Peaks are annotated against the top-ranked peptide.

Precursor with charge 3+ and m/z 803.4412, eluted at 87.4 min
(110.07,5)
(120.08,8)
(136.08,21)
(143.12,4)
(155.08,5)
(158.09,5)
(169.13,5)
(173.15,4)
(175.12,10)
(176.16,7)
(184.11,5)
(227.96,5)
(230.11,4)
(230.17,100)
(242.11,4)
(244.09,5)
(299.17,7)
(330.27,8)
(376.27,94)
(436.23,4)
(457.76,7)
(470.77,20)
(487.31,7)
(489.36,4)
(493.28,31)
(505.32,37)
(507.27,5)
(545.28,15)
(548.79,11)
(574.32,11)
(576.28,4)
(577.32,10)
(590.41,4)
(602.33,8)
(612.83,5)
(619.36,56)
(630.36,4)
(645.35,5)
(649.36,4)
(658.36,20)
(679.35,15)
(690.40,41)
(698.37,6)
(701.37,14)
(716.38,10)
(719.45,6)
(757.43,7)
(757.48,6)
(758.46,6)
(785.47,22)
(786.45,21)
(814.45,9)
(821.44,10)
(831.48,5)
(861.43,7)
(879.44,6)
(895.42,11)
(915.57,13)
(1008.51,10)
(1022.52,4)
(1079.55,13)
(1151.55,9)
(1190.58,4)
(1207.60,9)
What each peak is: whole tag 230.17, y1 376.27, b4 690.40, y6 915.57, b5 821.44, b3 577.32, b8 1151.55, Imm-F 120.08, y4 719.45, y2 489.36, b7 1022.52, y3 590.41
Best match: [TMT6plex]-FAELMSNEITQPVETIK[TMT6plex]
ID confidence: near certain
Alternatives: none
Modified residues: a TMT 6/10/11-plex tag on the N-terminus and a TMT 6/10/11-plex tag on K17
Elemental formula: C102[13C]8H180N22[15N]2O33S
Precursor error: -2.4 ppm
Intensity explained: 36%
Bonds covered: 10 of 16
Observed mass: 2407.302 Da
Order not fixed by the main ion series: F1-E3, S6-N7, I9-Q11, P12-V13

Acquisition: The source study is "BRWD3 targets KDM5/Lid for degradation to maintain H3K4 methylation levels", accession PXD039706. Species: Drosophila melanogaster. Sample conditions: material: embryos; time: 18-24 h after egg laying; extract: anti-HA immunoprecipitation; mixed conditions: BRWD3-HA IP and Oregon-R control IP, 3 replicates each. Proteins were digested with trypsin. The instrument in this experiment was Orbitrap Fusion; ions were fragmented by HCD.